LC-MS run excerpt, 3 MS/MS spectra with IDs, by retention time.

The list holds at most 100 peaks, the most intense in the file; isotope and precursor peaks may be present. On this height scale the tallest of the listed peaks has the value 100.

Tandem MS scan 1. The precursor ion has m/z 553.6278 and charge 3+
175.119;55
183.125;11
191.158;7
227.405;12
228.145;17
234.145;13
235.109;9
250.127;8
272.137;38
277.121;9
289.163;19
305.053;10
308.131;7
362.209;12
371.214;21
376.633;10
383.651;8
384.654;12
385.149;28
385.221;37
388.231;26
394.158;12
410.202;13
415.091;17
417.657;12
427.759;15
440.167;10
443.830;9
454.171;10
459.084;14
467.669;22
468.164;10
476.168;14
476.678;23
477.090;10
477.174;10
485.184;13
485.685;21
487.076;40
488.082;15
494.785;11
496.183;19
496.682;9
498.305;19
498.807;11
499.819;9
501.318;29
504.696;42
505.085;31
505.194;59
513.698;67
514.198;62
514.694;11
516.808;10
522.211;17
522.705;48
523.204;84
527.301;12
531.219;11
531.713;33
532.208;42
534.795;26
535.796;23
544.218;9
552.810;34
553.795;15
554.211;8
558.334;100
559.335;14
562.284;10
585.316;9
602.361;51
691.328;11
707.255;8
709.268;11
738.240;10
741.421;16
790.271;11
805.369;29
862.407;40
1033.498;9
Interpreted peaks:
m/z 234.145: y2
m/z 362.209: y3
m/z 562.284: y5
m/z 691.328: y6
m/z 805.369: y7
m/z 385.221: b3
m/z 498.305: b4
m/z 741.421: b6
m/z 371.214: b6²⁺
m/z 427.759: b7²⁺
First choice: RLDIKDLNEEAQSK (90%)
Calculated monoisotopic mass: 1657.8635 Da
Precursor error: -1.2 ppm
Share of listed intensity explained: 10%
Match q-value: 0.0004
Precursor neutral mass: 1657.862 Da

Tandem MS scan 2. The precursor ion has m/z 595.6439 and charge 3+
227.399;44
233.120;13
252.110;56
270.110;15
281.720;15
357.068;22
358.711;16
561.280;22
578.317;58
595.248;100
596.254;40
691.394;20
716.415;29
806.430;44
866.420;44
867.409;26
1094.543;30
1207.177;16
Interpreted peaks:
m/z 578.317: y6
m/z 806.430: y8
m/z 561.280: b5
m/z 866.420: b8
First choice: AREGFFTGLDIGTSSVK (90%)
Calculated monoisotopic mass: 1783.9105 Da
Precursor error: -0.3 ppm
Share of listed intensity explained: 28%
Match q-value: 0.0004
Precursor neutral mass: 1783.910 Da

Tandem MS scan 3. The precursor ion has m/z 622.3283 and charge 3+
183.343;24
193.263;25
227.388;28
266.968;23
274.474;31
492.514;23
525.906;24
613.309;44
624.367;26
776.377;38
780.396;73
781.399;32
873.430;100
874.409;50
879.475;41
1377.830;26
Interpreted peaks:
m/z 613.309: y5
m/z 776.377: y6
m/z 873.430: y7
m/z 780.396: b8
m/z 879.475: b9
m/z 781.399: b8 isotope
First choice: ASAHSINVVLPYFGYAR (90%)
Calculated monoisotopic mass: 1863.9632 Da
Precursor error: -0.1 ppm
Share of listed intensity explained: 54%
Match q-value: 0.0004
Precursor neutral mass: 1863.963 Da

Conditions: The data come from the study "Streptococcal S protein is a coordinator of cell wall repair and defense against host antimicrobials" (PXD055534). In terms of species, the sample is from Streptococcus pneumoniae D39. The study examines how the conserved streptococcal S protein (Ess) coordinates cell wall repair and modification in Streptococcus pneumoniae. Proteins interacting with the S protein were identified by GFP-Trap pull-down of a GFP-Ess fusion strain compared with a strain expressing GFP alone as a negative control, followed by LC-MS/MS. Sample conditions: strain: D39; material: cell lysate; medium: C+Y medium; time: exponential phase (OD600 0.2); extract: GFP-Trap pull-down. Proteolysis was carried out with trypsin. The peptides were measured on Orbitrap Exploris 480.